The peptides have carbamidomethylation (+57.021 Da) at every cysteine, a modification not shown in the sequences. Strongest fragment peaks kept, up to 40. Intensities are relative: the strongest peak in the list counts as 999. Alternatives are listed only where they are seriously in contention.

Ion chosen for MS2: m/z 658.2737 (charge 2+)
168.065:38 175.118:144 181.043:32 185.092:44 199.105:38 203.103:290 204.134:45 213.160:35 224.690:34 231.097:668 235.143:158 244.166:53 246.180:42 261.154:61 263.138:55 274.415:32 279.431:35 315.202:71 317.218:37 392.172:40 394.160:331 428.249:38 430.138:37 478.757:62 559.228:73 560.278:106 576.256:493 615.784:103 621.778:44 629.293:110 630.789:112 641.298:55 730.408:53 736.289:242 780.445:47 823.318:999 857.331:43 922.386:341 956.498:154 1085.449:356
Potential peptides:
  TEYVSCPSCGR, 0.99
Modifications: only the fixed ones; Explained intensity: 74%; Bonds covered: 7 of 10; Neutral mass: 1314.533 Da; Order taken from the database: T1-E2, P7-S8, C9-G10
Annotation: y(1) at 175.118, int(PS) at 185.092, a(2) at 203.103, b(2) at 231.097, int(YV-CO) at 235.143, int(YV) at 263.138, y(3) at 392.172, b(3) at 394.160, y(5)-NH3 at 559.228, y(5) at 576.256, y(6) at 736.289, y(7) at 823.318, y(8) at 922.386, y(9) at 1085.449

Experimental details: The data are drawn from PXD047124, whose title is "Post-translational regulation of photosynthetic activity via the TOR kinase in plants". Species of origin: Nicotiana benthamiana. Conditions of this sample: material: leaf; treatment: biotin labelling; time: 2 h; extract: streptavidin enrichment of biotinylated proteins. Digested with trypsin. Fragmentation: HCD; instrument: Q Exactive.